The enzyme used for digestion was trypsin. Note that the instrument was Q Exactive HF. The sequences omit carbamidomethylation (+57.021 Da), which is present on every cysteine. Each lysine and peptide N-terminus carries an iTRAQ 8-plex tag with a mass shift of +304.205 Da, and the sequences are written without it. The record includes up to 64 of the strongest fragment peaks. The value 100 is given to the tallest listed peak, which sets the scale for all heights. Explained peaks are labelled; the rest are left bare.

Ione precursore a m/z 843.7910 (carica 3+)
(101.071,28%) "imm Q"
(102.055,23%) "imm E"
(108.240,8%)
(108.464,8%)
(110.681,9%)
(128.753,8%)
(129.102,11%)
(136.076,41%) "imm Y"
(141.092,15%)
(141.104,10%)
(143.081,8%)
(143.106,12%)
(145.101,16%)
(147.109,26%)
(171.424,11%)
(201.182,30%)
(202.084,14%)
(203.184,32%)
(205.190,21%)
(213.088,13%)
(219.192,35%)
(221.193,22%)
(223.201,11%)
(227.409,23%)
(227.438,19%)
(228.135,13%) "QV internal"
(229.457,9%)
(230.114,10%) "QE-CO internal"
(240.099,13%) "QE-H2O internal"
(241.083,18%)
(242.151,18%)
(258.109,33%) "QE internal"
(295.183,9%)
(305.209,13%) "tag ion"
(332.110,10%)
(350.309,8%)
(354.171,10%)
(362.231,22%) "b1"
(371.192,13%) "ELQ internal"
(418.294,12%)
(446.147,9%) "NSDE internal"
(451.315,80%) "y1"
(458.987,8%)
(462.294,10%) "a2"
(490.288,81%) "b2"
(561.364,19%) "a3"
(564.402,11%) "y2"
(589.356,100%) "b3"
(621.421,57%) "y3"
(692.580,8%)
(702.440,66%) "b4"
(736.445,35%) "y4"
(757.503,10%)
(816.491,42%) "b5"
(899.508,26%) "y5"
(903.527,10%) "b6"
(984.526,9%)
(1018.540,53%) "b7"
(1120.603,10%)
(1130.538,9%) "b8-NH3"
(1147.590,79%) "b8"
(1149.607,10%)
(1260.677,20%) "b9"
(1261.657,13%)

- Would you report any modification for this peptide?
  No, none to report.

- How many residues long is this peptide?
  Residue count: 17.

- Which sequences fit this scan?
  1. GQVLNSDELQELYDGLK, probability 0.99

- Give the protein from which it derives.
  Pyridoxal kinase (A0A8C2NP41), residues 124 to 140 (other genes whose proteins hold it: 3).

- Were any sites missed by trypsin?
  Missed cleavages: none.

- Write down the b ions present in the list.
  b1, b2, b3, b4, b5, b6, b7, b8 and b9.

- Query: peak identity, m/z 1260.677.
  mz=1260.677; ion=b9; description=the first 9 residues (GQVLNSDEL), charge 1+